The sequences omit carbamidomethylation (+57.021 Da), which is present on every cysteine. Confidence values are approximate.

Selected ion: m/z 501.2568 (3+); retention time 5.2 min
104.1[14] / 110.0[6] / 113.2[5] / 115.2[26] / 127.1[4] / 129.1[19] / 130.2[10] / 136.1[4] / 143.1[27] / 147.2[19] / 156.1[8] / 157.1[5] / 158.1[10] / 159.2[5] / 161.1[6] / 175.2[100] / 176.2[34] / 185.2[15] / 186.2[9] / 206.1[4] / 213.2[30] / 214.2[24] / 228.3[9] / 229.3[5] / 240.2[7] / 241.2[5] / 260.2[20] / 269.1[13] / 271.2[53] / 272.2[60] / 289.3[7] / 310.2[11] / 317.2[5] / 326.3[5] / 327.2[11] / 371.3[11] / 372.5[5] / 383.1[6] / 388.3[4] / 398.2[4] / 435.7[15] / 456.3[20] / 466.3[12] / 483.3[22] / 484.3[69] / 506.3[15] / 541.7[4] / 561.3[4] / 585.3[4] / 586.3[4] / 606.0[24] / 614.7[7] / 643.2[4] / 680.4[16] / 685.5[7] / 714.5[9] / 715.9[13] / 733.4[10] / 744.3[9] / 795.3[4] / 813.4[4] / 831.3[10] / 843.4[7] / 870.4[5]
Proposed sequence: AAMQEKEEEPVIK (very strong, 99%)
Calculated mass: 1500.7494 Da; Precursor error: -0.5 ppm; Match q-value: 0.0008; Stretches of unproven order: Q4-K6, P10-V11
Ion assignments: 143.1 [b2] | 115.2 [a2] | 606.0 [y10-H2O^2] | 456.3 [y4] | 260.2 [y2] | 129.1 [y1-H2O] | 147.2 [y1] | 680.4 [y11^2] | 104.1 [immonium M] | 715.9 [y12^2] | 714.5 [y6] | 843.4 [y7] | 614.7 [y10^2] | 585.3 [y5]

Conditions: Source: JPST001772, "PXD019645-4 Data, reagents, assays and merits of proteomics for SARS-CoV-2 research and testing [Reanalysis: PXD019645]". Spectral libraries for DIA and PRM assays of viral proteins were also generated. The proteins underwent trypsin digestion. MS used: Orbitrap Fusion Lumos. Expect fragment mass errors of up to 0.5 m/z.